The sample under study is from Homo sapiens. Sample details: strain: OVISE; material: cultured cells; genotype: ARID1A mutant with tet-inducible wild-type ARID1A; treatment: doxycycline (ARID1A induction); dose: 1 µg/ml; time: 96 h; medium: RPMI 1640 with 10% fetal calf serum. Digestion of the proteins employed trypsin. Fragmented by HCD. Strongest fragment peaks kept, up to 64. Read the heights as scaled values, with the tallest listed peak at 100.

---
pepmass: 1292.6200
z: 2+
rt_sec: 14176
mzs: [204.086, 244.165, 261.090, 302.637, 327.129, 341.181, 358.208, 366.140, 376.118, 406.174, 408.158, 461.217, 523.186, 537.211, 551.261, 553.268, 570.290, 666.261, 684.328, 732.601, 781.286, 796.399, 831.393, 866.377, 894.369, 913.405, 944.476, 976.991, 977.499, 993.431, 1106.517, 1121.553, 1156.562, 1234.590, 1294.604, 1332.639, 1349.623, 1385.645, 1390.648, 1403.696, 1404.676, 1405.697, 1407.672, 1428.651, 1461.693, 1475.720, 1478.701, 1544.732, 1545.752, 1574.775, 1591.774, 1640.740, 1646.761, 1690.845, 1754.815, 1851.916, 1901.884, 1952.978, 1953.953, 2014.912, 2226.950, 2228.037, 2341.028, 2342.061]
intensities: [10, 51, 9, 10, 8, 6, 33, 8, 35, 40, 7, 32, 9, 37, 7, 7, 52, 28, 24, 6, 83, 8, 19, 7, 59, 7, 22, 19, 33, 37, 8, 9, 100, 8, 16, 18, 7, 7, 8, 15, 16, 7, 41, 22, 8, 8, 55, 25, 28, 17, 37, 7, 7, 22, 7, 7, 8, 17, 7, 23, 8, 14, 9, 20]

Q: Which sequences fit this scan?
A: [Gln->pyro-Glu]-QFFMEDIVLANHPDIFNPDNPK [0.99]

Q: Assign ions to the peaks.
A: 244.165 -> y(2), 261.090 -> internal ME, 327.129 -> internal NPD, 341.181 -> y(3)-NH3, 358.208 -> y(3), 376.118 -> internal MED, 406.174 -> b(3), 408.158 -> internal FME, 523.186 -> internal FMED, 537.211 -> b(4), 553.268 -> y(5)-NH3, 570.290 -> y(5), 666.261 -> b(5), 684.328 -> y(6), 781.286 -> b(6), 796.399 -> y(14)²⁺, 831.393 -> y(7), 866.377 -> a(7), 894.369 -> b(7), 944.476 -> y(8), 993.431 -> b(8), 1106.517 -> b(9), 1156.562 -> y(10), 1390.648 -> y(12)-NH3, 1407.672 -> y(12), 1428.651 -> b(12), 1461.693 -> y(13)-NH3, 1478.701 -> y(13), 1574.775 -> y(14)-NH3, 1591.774 -> y(14), 1640.740 -> b(14), 1690.845 -> y(15), 2014.912 -> b(17), 2341.028 -> b(20)